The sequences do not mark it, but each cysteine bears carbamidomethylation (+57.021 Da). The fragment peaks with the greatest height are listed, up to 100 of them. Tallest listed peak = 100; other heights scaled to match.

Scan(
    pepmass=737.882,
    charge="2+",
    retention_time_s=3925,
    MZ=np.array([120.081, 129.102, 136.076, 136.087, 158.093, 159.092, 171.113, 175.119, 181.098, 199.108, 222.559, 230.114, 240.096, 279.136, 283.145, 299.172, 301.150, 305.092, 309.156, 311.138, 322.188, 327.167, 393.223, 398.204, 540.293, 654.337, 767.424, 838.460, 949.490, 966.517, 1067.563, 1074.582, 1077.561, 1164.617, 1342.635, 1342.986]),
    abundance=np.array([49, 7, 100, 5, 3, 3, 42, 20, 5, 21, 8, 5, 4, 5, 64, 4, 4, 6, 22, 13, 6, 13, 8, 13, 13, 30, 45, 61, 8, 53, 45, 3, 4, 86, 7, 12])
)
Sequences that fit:
#1 YFPTQALNFAFR	99%
Calculated monoisotopic mass: 1473.7405 Da; Matched intensity: 92%; Bonds covered: 10 of 11; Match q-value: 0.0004; Protein match: ADP/ATP translocase (SMACR_08176, A0A8S8ZKH8); Protein's organism: Sordaria macrospora; Neutral mass: 1473.749 Da; Residues the ladder does not order: Y1-F2
What each peak is:
* 136.076 = imm(Y)
* 1164.617 = y10
* 283.145 = a2
* 838.460 = y7
* 966.517 = y8
* 120.081 = imm(F)
* 767.424 = y6
* 1067.563 = y9
* 171.113 = int. PT-CO
* 654.337 = y5
* 309.156 = int. PTQ-H2O
* 199.108 = int. PT
* 175.119 = y1
* 398.204 = int. PTQA
* 311.138 = b2
* 327.167 = int. PTQ
* 540.293 = y4
* 393.223 = y3
* 949.490 = y8-NH3
* 322.188 = y2
* 181.098 = int. PT-H2O
* 230.114 = int. TQ
* 299.172 = int. ALN
* 301.150 = int. TQA
* 158.093 = y1-NH3

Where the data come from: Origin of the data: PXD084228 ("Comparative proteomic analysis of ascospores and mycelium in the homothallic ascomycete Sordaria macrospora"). Sampled organism(s): Sordaria macrospora. The sample: genotype: wild type; medium: SWG medium. Proteins were proteolysed with trypsin. Fragmentation was carried out by HCD, with Q Exactive HF as the instrument.